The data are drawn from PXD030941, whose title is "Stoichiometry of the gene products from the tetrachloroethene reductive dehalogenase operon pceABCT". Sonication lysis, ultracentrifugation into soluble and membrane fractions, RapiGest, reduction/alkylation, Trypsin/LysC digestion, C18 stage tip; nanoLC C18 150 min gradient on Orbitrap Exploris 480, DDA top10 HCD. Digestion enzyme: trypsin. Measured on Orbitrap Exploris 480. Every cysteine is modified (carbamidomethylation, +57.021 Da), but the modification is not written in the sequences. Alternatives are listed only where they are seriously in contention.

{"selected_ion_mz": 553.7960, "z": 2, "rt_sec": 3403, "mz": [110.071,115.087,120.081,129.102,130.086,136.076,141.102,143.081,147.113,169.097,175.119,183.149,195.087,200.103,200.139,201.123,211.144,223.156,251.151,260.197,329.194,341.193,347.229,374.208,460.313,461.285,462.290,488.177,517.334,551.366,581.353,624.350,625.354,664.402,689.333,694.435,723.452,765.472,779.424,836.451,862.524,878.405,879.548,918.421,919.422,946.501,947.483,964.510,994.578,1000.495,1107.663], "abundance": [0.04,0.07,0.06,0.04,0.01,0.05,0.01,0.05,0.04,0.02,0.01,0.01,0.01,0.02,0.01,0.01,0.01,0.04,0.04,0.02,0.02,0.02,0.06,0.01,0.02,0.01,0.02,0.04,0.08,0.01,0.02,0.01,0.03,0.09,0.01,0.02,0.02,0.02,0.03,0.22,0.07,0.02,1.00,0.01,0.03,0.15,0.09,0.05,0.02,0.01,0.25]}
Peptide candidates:
1. AAQGDFGLSLK (almost certain, 99%)
Elemental formula: C49H79N13O16
Calculated mass: 1105.5768 Da
Mass error: +0.6 ppm
Share of listed intensity explained: 35%
Neutral mass: 1105.577 Da
Peptide ends: one end was not made by the enzyme
Ion assignments:
147.113 → y1
260.197 → y2
347.229 → y3
460.313 → y4
517.334 → y5
664.402 → y6
779.424 → y7
836.451 → y8
964.510 → y9
143.081 → b2
129.102 → y1-H2O
130.086 → y1-NH3
946.501 → y9-H2O
947.483 → y9-NH3
115.087 → a2
120.081 → Imm-F